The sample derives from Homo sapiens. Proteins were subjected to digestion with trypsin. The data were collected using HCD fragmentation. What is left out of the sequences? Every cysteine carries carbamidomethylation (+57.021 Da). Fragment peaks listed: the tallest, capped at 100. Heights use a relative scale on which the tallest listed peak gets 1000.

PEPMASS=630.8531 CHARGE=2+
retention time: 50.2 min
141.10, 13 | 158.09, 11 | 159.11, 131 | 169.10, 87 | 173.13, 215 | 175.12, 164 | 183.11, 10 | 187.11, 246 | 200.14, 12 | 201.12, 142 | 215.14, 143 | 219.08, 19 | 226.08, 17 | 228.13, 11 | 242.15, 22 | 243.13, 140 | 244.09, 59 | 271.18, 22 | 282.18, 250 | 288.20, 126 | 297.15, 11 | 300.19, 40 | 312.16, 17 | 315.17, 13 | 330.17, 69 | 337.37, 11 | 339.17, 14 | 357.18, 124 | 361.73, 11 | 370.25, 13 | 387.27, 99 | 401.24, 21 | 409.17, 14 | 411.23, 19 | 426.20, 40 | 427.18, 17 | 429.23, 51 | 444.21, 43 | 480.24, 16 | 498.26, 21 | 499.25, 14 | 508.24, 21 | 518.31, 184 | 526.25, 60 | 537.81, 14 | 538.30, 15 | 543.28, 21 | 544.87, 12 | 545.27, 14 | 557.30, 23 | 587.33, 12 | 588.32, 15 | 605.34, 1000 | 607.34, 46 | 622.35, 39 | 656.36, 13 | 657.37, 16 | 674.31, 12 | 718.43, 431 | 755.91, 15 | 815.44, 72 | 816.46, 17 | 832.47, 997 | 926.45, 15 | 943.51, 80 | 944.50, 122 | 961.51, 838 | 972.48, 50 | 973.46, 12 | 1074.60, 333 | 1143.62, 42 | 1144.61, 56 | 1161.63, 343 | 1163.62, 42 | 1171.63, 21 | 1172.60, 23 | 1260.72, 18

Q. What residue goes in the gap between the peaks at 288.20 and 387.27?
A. The gap equals 99.07 and corresponds to valine (V), which has a residue mass of 99.07.

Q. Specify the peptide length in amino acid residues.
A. A total of 11 residues.

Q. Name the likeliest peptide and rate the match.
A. VSLQ(deam)NLSMVLR
Estimated confidence: 99%

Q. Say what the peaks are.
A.
- y1, 175.12
- y2, 288.20
- y3, 387.27
- y4, 518.31
- y5, 605.34
- y6, 718.43
- y7, 832.47
- y8, 961.51
- y9, 1074.60
- y10, 1161.63
- b2, 187.11
- b3, 300.19
- b4, 429.23
- b5, 543.28
- b6, 656.36
- y1-NH3, 158.09
- y2-NH3, 271.18
- y3-NH3, 370.25
- y5-H2O, 587.33
- y5-NH3, 588.32
- y7-NH3, 815.44
- y8-H2O, 943.51
- y10-H2O, 1143.62
- y10-NH3, 1144.61
- b2-H2O, 169.10
- b3-H2O, 282.18
- b4-H2O, 411.23
- b5-NH3, 526.25
- a2, 159.11
- a4, 401.24
- int SL-CO, 173.13
- int SL-H2O, 183.11
- int NL-CO, 200.14
- int SL, 201.12
- int LQ(deam)-CO, 215.14
- int SM, 219.08
- int NL, 228.13
- int LQ(deam), 243.13
- int Q(deam)N, 244.09
- int NLS-H2O, 297.15
- int SLQ(deam)-H2O, 312.16
- int NLS, 315.17
- int SLQ(deam), 330.17
- int LQ(deam)N, 357.18
- int SLQ(deam)N, 444.21

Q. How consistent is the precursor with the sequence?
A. Since the calculated m/z is 630.8527, the error works out to +0.7 ppm.

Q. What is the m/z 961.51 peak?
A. It is y8 at m/z 961.51: the last 8 residues (QNLSMVLR), charge 1+.